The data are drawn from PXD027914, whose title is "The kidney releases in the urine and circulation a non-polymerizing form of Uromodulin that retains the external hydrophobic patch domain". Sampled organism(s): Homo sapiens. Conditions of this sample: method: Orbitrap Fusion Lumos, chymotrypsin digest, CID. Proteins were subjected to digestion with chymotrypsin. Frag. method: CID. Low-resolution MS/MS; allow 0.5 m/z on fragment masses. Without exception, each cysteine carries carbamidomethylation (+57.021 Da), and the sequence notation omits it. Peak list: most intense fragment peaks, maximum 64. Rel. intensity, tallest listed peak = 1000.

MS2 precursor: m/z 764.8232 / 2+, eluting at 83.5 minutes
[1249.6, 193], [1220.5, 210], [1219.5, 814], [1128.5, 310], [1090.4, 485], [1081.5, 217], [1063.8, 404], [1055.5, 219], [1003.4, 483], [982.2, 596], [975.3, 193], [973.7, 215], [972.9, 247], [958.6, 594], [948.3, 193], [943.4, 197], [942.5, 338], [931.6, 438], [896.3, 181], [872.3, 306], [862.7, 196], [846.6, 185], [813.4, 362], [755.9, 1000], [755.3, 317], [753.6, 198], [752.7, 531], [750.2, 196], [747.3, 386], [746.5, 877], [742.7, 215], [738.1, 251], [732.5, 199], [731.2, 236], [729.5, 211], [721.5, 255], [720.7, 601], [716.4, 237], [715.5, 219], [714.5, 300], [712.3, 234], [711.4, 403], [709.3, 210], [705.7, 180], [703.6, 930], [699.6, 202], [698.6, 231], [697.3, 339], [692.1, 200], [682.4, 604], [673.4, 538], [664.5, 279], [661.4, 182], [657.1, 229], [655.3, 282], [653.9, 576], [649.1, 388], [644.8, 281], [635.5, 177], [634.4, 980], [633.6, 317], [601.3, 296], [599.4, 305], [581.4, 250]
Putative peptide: VGDEWERMSESGF
Est. probability: 99%
PTMs: none
Monoisotopic mass: 1527.6300 Da
Error: +1.2 ppm
Bonds covered: 7 of 12
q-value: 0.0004
Protein match: Fibronectin (FN1, P02751)
Protein's organism: Homo sapiens
Measured neutral mass: 1527.632 Da
Peak identities: {"y6": 657.1, "precursor-H2O++": 755.9, "y7": 813.4, "y8": 942.5, "y8 isotope": 943.4, "b8": 1003.4, "b9": 1090.4, "y9": 1128.5, "b10": 1219.5, "b10 isotope": 1220.5}